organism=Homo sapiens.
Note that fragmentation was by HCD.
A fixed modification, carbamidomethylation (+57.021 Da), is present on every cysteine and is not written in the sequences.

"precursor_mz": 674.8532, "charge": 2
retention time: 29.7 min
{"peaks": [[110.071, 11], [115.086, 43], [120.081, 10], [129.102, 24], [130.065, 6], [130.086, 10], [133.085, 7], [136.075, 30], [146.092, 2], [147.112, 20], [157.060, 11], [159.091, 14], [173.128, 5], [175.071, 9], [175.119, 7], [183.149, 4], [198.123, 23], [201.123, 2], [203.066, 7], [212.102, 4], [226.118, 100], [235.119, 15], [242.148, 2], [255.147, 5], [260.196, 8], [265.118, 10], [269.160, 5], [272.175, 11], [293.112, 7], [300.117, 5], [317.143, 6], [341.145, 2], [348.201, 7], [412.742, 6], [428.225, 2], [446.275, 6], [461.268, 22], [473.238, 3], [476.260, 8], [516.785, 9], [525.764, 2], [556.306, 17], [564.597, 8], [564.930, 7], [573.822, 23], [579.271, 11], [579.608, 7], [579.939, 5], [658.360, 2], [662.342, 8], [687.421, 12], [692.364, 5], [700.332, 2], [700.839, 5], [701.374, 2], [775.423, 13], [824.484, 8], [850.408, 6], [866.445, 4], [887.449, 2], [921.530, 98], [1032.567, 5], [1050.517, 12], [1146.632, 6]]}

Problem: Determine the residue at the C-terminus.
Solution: K (lysine).

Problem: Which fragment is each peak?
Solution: 147.11 -> y1, 260.20 -> y2, 446.28 -> y3, 687.42 -> y5, 824.48 -> y6, 412.74 -> y6(2+), 921.53 -> y7, 461.27 -> y7(2+), 1146.63 -> y9, 573.82 -> y9(2+), 203.07 -> b2, 300.12 -> b3, 129.10 -> y1-H2O, 130.09 -> y1-NH3, 1032.57 -> y8-NH3, 516.79 -> y8-NH3(2+), 175.07 -> a2, 341.15 -> int DPQ, 348.20 -> int PHI, 428.23 -> int IQW, 476.26 -> int QPHI, 662.34 -> int PHIQW, 701.37 -> int PQPHIQ, 775.42 -> int PHIQWL, 110.07 -> immonium H, 159.09 -> immonium W

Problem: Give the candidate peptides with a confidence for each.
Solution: SDPQPHIQWLK
Confidence: 99%
Could also be: none